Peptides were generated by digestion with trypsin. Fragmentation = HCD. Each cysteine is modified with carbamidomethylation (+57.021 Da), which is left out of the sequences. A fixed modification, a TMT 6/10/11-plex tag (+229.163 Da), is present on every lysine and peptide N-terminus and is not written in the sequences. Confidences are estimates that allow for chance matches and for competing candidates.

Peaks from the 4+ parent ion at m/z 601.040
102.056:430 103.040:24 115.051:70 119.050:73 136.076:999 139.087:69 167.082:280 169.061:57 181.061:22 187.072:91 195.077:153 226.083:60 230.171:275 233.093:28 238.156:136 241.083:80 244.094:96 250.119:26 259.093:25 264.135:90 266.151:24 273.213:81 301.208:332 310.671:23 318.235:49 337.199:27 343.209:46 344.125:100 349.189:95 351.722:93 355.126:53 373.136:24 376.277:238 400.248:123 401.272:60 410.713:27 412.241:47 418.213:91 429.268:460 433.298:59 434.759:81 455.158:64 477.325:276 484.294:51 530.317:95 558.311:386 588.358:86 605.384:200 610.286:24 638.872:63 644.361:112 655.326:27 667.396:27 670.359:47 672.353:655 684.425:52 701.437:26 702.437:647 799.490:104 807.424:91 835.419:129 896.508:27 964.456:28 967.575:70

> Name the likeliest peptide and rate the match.
AQENYEGGEEVS(+79.97)PPQTK, secure

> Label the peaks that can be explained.
136.076 Imm-Y, 672.353 b4+, 702.437 y4+, 429.268 b2+, 102.056 Imm-E, 558.311 b3+, 301.208 b1+, 477.325 y2+, 230.171 whole tag, 376.277 y1+, 605.384 y3+, 835.419 b5+, 400.248 y5++, 644.361 a4+, 799.490 y5+, 244.094 internal EN, 530.317 a3+, 351.722 y4++, 807.424 a5+, 187.072 internal EG, 588.358 y3-NH3+, 434.759 y6-H3PO4++, 273.213 a1+, 241.083 internal EE-H2O, 115.051 internal GG, 967.575 y7-H3PO4+, 226.083 internal EN-H2O, 401.272 a2+, 169.061 internal EG-H2O, 684.425 y4-H2O+, 484.294 y7-H3PO4++, 412.241 b2-NH3+, 670.359 y11-H3PO4++, 343.209 y4-NH3++, 964.456 b6+, 655.326 b4-NH3+, 259.093 internal EE, 373.136 internal EGGE

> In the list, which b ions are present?
b1, b2, b3, b4, b5 and b6.

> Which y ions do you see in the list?
y1, y2, y3, y4 and y5.

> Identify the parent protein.
Ubiquitin carboxyl-terminal hydrolase 9X (Usp9x, P70398), residues 2536 to 2552.

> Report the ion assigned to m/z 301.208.
That peak, m/z 301.208, is b1+: the first residue (A), charge 1+.